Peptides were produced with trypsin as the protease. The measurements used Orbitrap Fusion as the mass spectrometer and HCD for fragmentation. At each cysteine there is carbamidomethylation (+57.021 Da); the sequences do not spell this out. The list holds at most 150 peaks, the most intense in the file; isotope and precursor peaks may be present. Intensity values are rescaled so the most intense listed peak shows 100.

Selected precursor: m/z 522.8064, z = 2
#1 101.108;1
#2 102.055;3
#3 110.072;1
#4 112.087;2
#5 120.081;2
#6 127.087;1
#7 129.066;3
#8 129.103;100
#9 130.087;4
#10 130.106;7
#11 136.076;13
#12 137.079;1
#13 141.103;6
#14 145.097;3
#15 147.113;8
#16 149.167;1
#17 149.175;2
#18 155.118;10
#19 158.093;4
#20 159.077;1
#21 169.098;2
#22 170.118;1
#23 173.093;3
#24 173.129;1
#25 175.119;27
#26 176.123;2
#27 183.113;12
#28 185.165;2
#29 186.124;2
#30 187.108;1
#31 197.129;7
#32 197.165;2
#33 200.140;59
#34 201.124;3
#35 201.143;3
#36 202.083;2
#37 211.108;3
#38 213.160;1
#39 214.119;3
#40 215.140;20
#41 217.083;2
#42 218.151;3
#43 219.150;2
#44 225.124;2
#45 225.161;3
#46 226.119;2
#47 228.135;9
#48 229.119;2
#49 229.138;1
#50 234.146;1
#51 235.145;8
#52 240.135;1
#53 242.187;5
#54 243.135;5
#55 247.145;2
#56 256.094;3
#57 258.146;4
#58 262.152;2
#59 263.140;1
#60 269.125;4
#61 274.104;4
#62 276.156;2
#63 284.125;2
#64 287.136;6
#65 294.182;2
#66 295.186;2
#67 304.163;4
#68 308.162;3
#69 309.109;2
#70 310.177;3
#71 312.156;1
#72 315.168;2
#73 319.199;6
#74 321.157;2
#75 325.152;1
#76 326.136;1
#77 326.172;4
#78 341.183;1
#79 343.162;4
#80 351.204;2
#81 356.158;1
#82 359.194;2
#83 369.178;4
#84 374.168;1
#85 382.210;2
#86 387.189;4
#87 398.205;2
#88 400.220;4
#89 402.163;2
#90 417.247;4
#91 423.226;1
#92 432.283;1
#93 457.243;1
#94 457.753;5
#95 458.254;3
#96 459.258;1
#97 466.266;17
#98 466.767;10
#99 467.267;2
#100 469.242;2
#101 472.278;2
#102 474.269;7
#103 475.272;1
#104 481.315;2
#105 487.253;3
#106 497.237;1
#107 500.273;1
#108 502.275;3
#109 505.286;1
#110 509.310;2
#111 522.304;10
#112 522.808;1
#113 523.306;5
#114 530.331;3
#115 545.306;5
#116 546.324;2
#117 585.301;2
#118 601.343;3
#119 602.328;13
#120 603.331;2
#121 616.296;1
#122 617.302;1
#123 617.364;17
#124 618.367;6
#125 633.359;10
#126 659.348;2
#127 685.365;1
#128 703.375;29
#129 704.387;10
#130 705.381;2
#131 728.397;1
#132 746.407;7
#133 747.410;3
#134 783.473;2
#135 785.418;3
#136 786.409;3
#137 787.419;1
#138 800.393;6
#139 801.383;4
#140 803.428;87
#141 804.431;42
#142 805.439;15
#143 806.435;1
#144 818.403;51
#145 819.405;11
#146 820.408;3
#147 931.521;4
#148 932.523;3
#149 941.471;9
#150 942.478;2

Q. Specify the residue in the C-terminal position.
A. Residue: arginine (R).

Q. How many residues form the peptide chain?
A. It contains 9 residues.

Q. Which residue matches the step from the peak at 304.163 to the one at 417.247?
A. The observed gap, 113.084, agrees with the residue mass of leucine or isoleucine (L/I), 113.084.

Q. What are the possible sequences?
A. LKGESLIER
P(correct): 99%

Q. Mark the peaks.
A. 101.108 -> K immonium; 102.055 -> E immonium; 112.087 -> R-NH3 immonium; 158.093 -> y1-NH3; 175.119 -> y1; 176.123 -> y1 isotope; 225.161 -> b2-NH3; 242.187 -> b2; 256.094 -> int(GES-H2O); 258.146 -> b5++; 274.104 -> int(GES); 287.136 -> y2-NH3; 304.163 -> y2; 315.168 -> int(KGE); 387.189 -> int(GESL); 400.220 -> y3-NH3; 417.247 -> y3; 457.753 -> y8-NH3++; 458.254 -> y8-NH3++ isotope; 466.266 -> y8++; 466.767 -> y8++ isotope; 467.267 -> y8++ 2nd isotope; 522.808 -> precursor++; 530.331 -> y4; 617.364 -> y5; 618.367 -> y5 isotope; 728.397 -> y6-H2O; 746.407 -> y6; 747.410 -> y6 isotope; 785.418 -> y7-H2O; 786.409 -> y7-NH3; 787.419 -> y7-NH3 isotope; 803.428 -> y7; 804.431 -> y7 isotope; 805.439 -> y7 2nd isotope; 806.435 -> y7 3rd isotope; 931.521 -> y8; 932.523 -> y8 isotope
Likely also present: NIDTGAGLER, 2+, precursor 523.27. Ions: 228.135 -> b2; 343.162 -> b3; 474.269 -> y4; 545.306 -> y5; 602.328 -> y6; 703.375 -> y7; 818.403 -> y8